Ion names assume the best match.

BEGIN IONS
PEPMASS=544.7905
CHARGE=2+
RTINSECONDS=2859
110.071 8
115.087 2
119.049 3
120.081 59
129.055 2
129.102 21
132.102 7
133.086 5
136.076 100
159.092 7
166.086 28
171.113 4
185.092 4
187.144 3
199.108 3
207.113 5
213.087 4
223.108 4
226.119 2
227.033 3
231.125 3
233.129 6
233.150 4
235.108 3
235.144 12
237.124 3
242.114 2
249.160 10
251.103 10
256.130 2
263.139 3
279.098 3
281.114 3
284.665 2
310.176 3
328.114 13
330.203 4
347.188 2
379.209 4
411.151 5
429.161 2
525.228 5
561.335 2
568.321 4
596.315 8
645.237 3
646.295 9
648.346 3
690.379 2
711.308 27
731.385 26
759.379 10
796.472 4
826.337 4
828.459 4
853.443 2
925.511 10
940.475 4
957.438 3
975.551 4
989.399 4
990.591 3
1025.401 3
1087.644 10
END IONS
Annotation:
y1 132.102
y2 233.150
y3 330.203
y7 828.459
y8 925.511
b5 646.295
b6 759.379
a2 233.129
a6 731.385
internal-PDRNL 596.315
imm(Y) 136.076
Best hit: YPDRNLPTI
Probability correct: 0.99
Mods: none | Formula: C49H77N13O15 | Theoretical neutral mass: 1087.5662 Da | Explained intensity: 36% | Protein's organism: Homo sapiens | Observed mass: 1087.566 Da

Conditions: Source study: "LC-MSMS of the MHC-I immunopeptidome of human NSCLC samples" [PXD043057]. Organism of origin: Homo sapiens. Data were acquired on peptides that had not been treated with a protease. The instrument used was orbitrap.